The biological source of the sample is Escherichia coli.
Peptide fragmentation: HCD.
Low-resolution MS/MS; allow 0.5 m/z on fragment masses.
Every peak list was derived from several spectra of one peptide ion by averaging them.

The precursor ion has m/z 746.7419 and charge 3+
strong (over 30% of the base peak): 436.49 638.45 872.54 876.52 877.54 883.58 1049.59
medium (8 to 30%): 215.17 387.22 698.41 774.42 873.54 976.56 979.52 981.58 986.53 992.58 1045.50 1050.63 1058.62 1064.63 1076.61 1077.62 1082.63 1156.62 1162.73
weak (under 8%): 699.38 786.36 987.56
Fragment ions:
774.42,y(7)
436.49,y(8)^2+ +P
986.53,y(9) +D
1162.73,y(11) +L[+6.0201]G
876.52,b(8)
1076.61,b(10) +VT
1058.62,b(10)-18
987.56,y(9) isotope
Putative peptide: KEGAFVPFVTL[+6.0201]GDPGIEQSLK (0.90)
Molecular formula: C97[13C]6H162N24O31
Calculated monoisotopic mass: 2237.2039 Da
Share of listed intensity explained: 25%
Source protein: Tryptophan synthase alpha chain (trpA, P0A877)
Order taken from the database: K1-F8, V9-T10, L11-G12, G15-K21